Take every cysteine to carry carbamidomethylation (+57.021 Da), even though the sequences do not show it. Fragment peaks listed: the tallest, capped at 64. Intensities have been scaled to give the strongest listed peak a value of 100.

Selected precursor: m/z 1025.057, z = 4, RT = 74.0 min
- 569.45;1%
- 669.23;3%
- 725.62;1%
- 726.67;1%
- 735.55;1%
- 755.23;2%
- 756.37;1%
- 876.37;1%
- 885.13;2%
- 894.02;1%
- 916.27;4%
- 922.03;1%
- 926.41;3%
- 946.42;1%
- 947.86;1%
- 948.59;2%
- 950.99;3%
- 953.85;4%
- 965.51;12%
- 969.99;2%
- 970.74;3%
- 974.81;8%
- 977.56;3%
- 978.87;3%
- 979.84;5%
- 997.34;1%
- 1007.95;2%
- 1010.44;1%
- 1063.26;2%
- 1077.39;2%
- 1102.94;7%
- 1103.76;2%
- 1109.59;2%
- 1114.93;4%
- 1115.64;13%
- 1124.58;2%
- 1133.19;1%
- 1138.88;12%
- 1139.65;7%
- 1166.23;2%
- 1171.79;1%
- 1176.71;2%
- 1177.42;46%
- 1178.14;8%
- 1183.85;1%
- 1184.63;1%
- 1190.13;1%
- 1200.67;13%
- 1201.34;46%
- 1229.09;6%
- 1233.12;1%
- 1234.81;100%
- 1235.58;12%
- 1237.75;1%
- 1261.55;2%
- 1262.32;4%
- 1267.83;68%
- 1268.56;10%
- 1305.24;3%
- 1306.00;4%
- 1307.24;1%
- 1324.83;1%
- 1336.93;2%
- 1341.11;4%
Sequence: ALIVTADANEAVALSARNIPGVTVVEANGINVLDVVNHEK with an M+1 precursor [speculative, 30%] / ALIVTADANEAVALSARNIPGVTVVEAN[Deamidated]GINVLDVVNHEK [speculative, 20%] / anything else [tentative, 50%]
Deamidation and a 13C precursor both add about 1 Da.
Precursor neutral mass: 4096.199 Da (M+1 peak)
Peak assignments (best match):
* 1200.67 = y35^3
* 1115.64 = b23-18^2
* 1268.56 = b38-18^3

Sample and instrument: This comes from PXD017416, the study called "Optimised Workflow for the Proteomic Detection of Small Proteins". The origin of the sample is Bacillus subtilis subsp. subtilis str. 168. Conditions of this sample: strain: 168 trp+; material: cells (intracellular proteins); extract: Lys-C digest; method: LTQ Orbitrap Elite, CID. MS/MS fragmentation: CID. Fragment tolerance: 0.5 m/z.